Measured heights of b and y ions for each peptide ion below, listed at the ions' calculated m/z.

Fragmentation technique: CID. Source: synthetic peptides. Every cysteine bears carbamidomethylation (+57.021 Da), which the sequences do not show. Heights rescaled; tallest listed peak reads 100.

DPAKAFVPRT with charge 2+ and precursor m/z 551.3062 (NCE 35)
284.124, 4 b3
373.219, 5 y3
409.748, 10 y7^2
412.219, 3 b4
445.266, 6 y8^2
472.288, 4 y4
483.256, 4 b5
491.777, 3 b9^2
493.793, 100 y9^2
619.356, 12 y5
630.325, 2 b6
690.393, 21 y6
729.393, 3 b7
818.488, 3 y7

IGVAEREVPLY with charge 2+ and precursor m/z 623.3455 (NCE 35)
295.165, 2 y2
392.218, 52 y3
427.740, 2 b8^2
476.267, 12 b9^2
491.286, 2 y4
532.809, 27 b10^2
538.293, 1 y9^2
755.405, 3 b7
776.430, 1 y6
854.473, 100 b8
905.473, 2 y7
951.526, 1 b9
976.510, 3 y8
1064.610, 3 b10

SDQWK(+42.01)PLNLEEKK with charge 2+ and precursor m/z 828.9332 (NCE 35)
275.208, 2 y2
331.125, 3 b3
404.250, 2 y3
517.204, 11 b4
533.293, 3 y4
570.835, 2 y9^2
646.377, 3 y5
663.874, 6 y10^2
687.310, 22 b5
727.904, 16 y11^2
760.420, 6 y6
784.362, 1 b6
785.417, 2 y12^2
873.504, 2 y7
897.446, 2 b7
970.557, 100 y8
1124.573, 2 b9
1140.662, 22 y9
1253.616, 2 b10
1326.742, 6 y10
1382.659, 3 b11

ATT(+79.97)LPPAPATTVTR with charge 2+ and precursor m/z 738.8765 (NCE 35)
354.106, 1 b3
467.190, 7 b4
505.785, 100 y10^2
703.358, 1 y13^2
745.420, 5 y7
913.510, 3 y9
1010.563, 33 y10

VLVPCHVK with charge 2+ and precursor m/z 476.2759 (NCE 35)
213.160, 43 b2
312.228, 21 b3
320.665, 5 y5^2
370.200, 33 y6^2
426.742, 4 y7^2
640.324, 100 y5
739.392, 30 y6
805.439, 3 b7

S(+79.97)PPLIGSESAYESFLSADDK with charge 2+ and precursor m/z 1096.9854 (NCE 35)
362.111, 1 b3
377.167, 28 y3
448.204, 15 y4
475.195, 6 b4
535.236, 38 y5
588.279, 8 b5
623.285, 3 y11^2
645.301, 1 b6
648.320, 24 y6
666.801, 2 y12^2
731.323, 1 y13^2
732.333, 2 b7
774.839, 1 y14^2
795.388, 18 y7
803.349, 3 y15^2
861.375, 3 b8
882.420, 46 y8
916.433, 7 y17^2
948.407, 2 b9
964.960, 52 y18^2
1011.463, 35 y9
1013.486, 38 y19^2
1019.445, 7 b10
1174.526, 50 y10
1182.508, 7 b11
1245.563, 24 y11
1311.550, 6 b12
1332.595, 45 y12
1398.583, 3 b13
1461.638, 17 y13
1545.651, 2 b14
1548.670, 23 y14
1605.692, 100 y15
1658.735, 5 b15
1718.776, 33 y16
1745.767, 1 b16
1831.860, 37 y17
1928.912, 4 y18
1931.831, 1 b18

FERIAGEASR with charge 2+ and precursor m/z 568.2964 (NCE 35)
175.119, 12 y1
262.151, 4 y2
277.118, 11 b2
333.188, 35 y3
337.685, 4 b6^2
352.190, 2 y7^2
402.206, 2 b7^2
430.241, 100 y8^2
433.219, 23 b3
437.725, 6 b8^2
462.231, 9 y4
481.241, 4 b9^2
494.762, 10 y9^2
519.252, 28 y5
546.303, 37 b4
590.289, 38 y6
617.341, 10 b5
674.362, 12 b6
703.373, 41 y7
803.405, 53 b7
859.474, 18 y8
874.442, 14 b8
961.474, 36 b9

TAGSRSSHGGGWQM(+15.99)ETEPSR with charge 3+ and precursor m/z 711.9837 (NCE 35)
244.627, 4 y4^2
359.204, 62 y3
392.688, 8 b8^2
421.199, 8 b9^2
449.710, 21 b10^2
473.247, 12 b5
478.221, 21 b11^2
488.246, 33 y4
497.219, 8 y8^2
560.279, 12 b6
571.260, 25 b12^2
589.294, 46 y5
590.259, 17 y9^2
618.769, 17 y10^2
635.290, 100 b13^2
647.311, 29 b7
675.791, 25 y12^2
718.337, 17 y6
744.320, 17 y13^2
773.329, 42 b15^2
784.370, 46 b8
787.836, 8 y14^2
823.852, 21 b16^2
831.352, 8 y15^2
841.391, 17 b9
865.372, 50 y7
888.374, 79 b17^2
898.413, 8 b10
955.434, 12 b11
980.416, 17 b19^2
981.430, 42 y18^2
993.431, 33 y8
1141.513, 17 b12
1179.510, 12 y9
1236.531, 8 y10
1293.553, 8 y11
1350.574, 4 y12

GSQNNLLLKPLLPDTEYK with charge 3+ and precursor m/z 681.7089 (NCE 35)
310.176, 7 y2
376.677, 20 y6^2
387.162, 2 b4
433.219, 5 y7^2
439.219, 1 y3
484.780, 8 b9^2
501.205, 5 b5
533.306, 3 b10^2
538.287, 56 y9^2
540.266, 10 y4
589.848, 6 b11^2
602.335, 47 y10^2
614.289, 21 b6
646.390, 16 b12^2
655.293, 7 y5
658.877, 15 y11^2
694.917, 2 b13^2
715.419, 39 y12^2
727.373, 10 b7
752.346, 100 y6
771.961, 26 y13^2
802.954, 3 b15^2
828.982, 16 y14^2
840.457, 36 b8
865.430, 25 y7
867.475, 9 b16^2
886.004, 79 y15^2
949.007, 2 b17^2
950.033, 40 y16^2
968.552, 18 b9
978.514, 10 y8
993.549, 9 y17^2
1075.567, 59 y9
1178.689, 2 b11
1291.773, 6 b12

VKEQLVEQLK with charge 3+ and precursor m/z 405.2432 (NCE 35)
130.602, 2 y2^2
147.113, 2 y1
228.171, 3 b2
243.140, 1 b4^2
259.153, 2 y4^2
260.197, 2 y2
299.682, 18 b5^2
308.687, 23 y5^2
349.216, 32 b6^2
357.213, 2 b3
365.229, 4 y6^2
388.255, 7 y3
413.737, 2 b7^2
485.272, 10 b4
493.779, 3 y8^2
517.298, 100 y4
534.308, 1 b9^2
557.827, 19 y9^2
598.356, 29 b5
616.366, 40 y5
697.424, 2 b6
729.451, 2 y6

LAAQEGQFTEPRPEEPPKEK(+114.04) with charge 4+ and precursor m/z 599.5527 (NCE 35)
185.128, 6 b2
256.166, 4 b3
261.156, 1 y1
356.517, 1 y8^3
356.703, 39 y5^2
384.224, 10 b4
390.198, 1 y2
440.902, 10 y10^3
483.916, 3 y11^3
485.746, 2 y7^2
513.267, 12 b5
518.293, 12 y3
534.272, 3 y8^2
566.621, 31 y13^3
570.288, 5 b6
609.307, 11 y14^3
612.323, 2 y9^2
615.346, 11 y4
628.315, 9 y15^3
660.849, 100 y10^2
669.337, 1 b18^3
671.329, 14 y16^3
698.347, 23 b7
712.399, 13 y5
713.360, 6 b13^2
714.015, 21 y17^3
725.370, 24 y11^2
737.694, 57 y18^3
761.373, 73 y19^3
775.894, 36 y12^2
777.881, 7 b14^2
841.441, 3 y6
842.402, 21 b15^2
845.415, 9 b8
849.428, 26 y13^2
890.929, 2 b16^2
941.968, 3 y15^2
946.463, 3 b9
1006.490, 5 y16^2
1075.505, 3 b10

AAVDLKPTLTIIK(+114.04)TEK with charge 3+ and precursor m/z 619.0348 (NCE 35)
242.150, 6 b3
276.155, 4 y2
310.174, 2 y4^2
357.177, 10 b4
366.716, 16 y5^2
377.203, 24 y3
398.732, 2 b8^2
423.258, 19 y6^2
455.274, 6 b9^2
470.261, 23 b5
473.782, 13 y7^2
505.798, 14 b10^2
530.324, 3 y8^2
580.848, 2 y9^2
598.356, 7 b6
619.341, 2 y4
629.374, 6 y10^2
693.422, 10 y11^2
695.409, 2 b7
732.425, 100 y5
739.951, 7 b13^2
749.964, 20 y12^2
790.475, 8 b14^2
796.456, 7 b8
807.477, 35 y13^2
845.509, 25 y6
854.996, 17 b15^2
857.011, 32 y14^2
892.530, 6 y15^2
909.540, 17 b9
946.557, 11 y7
1010.588, 22 b10
1123.672, 14 b11
1236.756, 4 b12
1257.741, 3 y10

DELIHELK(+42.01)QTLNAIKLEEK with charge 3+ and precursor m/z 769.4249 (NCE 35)
245.077, 9 b2
276.155, 7 y2
358.161, 13 b3
380.234, 1 y6^2
405.198, 2 y3
471.245, 3 b4
472.774, 3 y8^2
510.772, 5 b8^2
518.282, 11 y4
529.316, 4 y9^2
574.801, 5 b9^2
579.840, 6 y10^2
608.304, 8 b5
625.325, 11 b10^2
643.869, 2 y11^2
646.377, 13 y5
681.867, 1 b11^2
728.922, 8 y12^2
737.346, 9 b6
738.888, 4 b12^2
759.461, 13 y6
774.407, 4 b13^2
785.464, 4 y13^2
830.498, 14 y7
850.430, 38 b7
894.996, 1 b15^2
918.515, 100 y15^2
944.541, 41 y8
951.538, 10 b16^2
975.057, 26 y16^2
1016.060, 53 b17^2
1020.536, 19 b8
1031.599, 10 y17^2
1057.625, 11 y9
1080.581, 11 b18^2
1148.595, 8 b9
1158.673, 9 y10
1249.642, 4 b10
1286.731, 3 y11
1362.726, 2 b11
1476.769, 1 b12
1547.806, 2 b13
1660.891, 4 b14

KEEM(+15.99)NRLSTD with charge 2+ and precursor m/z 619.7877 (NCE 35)
235.092, 17 y2
258.145, 8 b2
387.187, 17 b3
402.687, 8 b6^2
459.229, 17 b7^2
502.745, 25 b8^2
553.269, 50 b9^2
591.310, 17 y5
705.353, 25 y6
804.367, 17 b6
852.388, 42 y7
917.451, 67 b7
981.431, 67 y8
1110.473, 100 y9